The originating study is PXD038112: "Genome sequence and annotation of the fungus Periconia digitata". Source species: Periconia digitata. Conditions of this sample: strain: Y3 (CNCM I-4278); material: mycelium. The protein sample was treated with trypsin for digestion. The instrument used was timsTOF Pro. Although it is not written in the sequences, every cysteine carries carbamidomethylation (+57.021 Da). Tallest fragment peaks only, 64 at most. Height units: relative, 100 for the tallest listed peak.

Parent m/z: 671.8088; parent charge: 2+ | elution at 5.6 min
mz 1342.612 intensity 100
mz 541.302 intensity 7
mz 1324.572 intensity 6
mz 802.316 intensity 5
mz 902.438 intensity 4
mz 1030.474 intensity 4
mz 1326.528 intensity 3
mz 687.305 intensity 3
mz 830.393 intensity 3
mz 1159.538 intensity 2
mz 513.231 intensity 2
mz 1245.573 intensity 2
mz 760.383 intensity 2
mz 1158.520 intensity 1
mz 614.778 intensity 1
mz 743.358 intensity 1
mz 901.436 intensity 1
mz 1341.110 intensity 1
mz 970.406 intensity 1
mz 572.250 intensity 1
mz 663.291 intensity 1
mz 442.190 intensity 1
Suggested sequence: PSQEASSDPAPTR
Posterior probability: 99%
PTMs: none
Formula: C54H87N17O23
Bond coverage: 9 of 12
From protein: Uncharacterized protein (PDIGIT_LOCUS3018, A0A9W4U617)
Position in protein: 93-105
Taxon: Periconia digitata
Precursor neutral mass: 1341.603 Da
Residues the ladder does not order: P9-A10, P11-R13
Assignments:
y(5) 541.302
y(7) 743.358
y(8) 830.393
y(9) 901.436
y(10) 1030.474
y(11) 1158.520
y(12) 1245.573
b(4) 442.190
b(5) 513.231
b(7) 687.305
b(8) 802.316
b(10) 970.406
y(12)-NH3²⁺ 614.778
p-NH3²⁺ 663.291
p 1342.612